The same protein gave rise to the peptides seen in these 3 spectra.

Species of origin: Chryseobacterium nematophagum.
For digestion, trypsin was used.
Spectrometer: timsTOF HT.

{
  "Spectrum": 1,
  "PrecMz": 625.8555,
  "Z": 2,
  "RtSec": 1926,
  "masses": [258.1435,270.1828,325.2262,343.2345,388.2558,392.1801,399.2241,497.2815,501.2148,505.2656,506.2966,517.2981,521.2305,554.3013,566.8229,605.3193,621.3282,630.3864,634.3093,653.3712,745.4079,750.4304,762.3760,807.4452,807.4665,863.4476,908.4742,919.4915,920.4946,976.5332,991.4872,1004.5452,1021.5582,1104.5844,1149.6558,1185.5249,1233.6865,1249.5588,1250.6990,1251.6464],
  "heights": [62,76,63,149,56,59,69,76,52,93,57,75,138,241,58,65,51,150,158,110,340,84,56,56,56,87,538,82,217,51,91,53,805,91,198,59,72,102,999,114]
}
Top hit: TKLYDIELQK (prob. 99%)
Fragment assignments: y2-17 at 258.1435; b3-18 at 325.2262; b3 at 343.2345; y3 at 388.2558; LYD internal at 392.1801; LYDI internal at 505.2656; b4 at 506.2966; y4 at 517.2981; y9-17(2+) at 566.8229; b5 at 621.3282; y5 at 630.3864; y6 at 745.4079; b7 at 863.4476; y7 at 908.4742; b8 at 976.5332; y8-17 at 1004.5452; y8 at 1021.5582; b9 at 1104.5844; y9 at 1149.6558; precursor at 1250.6990

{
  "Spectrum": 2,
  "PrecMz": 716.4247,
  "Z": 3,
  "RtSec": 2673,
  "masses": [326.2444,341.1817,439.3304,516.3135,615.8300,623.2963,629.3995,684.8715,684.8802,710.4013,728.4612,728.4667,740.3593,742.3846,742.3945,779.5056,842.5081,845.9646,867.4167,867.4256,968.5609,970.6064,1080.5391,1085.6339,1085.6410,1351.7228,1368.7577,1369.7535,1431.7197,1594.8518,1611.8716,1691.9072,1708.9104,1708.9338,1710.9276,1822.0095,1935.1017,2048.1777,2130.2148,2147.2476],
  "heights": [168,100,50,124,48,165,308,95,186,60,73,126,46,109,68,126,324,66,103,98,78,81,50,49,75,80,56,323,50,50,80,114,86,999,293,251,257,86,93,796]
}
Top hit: VLLIPKDPADDKNVIVELR (prob. 99%)
Fragment assignments: b3 at 326.2444; PKD internal at 341.1817; b4 at 439.3304; y4 at 516.3135; y5 at 629.3995; y12(2+) at 684.8802; b13(2+) at 710.4013; y6 at 728.4667; y13(2+) at 742.3945; b7 at 779.5056; y7 at 842.5081; y15-18(2+) at 845.9646; y8 at 970.6064; y9 at 1085.6339; y12-17 at 1351.7228; y12 at 1368.7577; y14-17 at 1594.8518; y14 at 1611.8716; y15-17 at 1691.9072; y15 at 1708.9338; y16 at 1822.0095; y17 at 1935.1017; y18 at 2048.1777; precursor at 2147.2476

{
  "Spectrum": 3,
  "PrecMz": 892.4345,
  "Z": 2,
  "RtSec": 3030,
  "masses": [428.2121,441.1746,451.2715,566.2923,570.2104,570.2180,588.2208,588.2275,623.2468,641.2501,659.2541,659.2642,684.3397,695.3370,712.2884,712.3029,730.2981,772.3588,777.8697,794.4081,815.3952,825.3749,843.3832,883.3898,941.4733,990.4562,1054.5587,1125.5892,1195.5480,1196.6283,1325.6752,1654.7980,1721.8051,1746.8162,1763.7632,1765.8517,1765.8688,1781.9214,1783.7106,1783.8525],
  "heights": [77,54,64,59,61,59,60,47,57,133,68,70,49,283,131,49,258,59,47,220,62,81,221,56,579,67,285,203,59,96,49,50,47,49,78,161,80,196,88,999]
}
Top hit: AGTGGDEAAIFVEDIYR (prob. 99%)
Fragment assignments: b6-18 at 441.1746; y3 at 451.2715; y4 at 566.2923; b7-18 at 570.2180; b7 at 588.2275; b8-18 at 641.2501; b8 at 659.2642; y5 at 695.3370; b9-18 at 712.2884; b9 at 730.2981; y14(2+) at 777.8697; y6 at 794.4081; a10 at 815.3952; b10-18 at 825.3749; b10 at 843.3832; y7 at 941.4733; b11 at 990.4562; y8 at 1054.5587; y9 at 1125.5892; y10 at 1196.6283; y11 at 1325.6752; precursor at 1783.8525

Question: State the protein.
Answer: Peptide chain release factor 1 (prfA, A0A3M7TDR1).

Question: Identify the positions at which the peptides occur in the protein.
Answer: VLLIPKDPADDKNVIVELR (101-119), AGTGGDEAAIFVEDIYR (120-136), TKLYDIELQK (277-286).

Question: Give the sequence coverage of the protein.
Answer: 13%, that is 46 of 361 residues.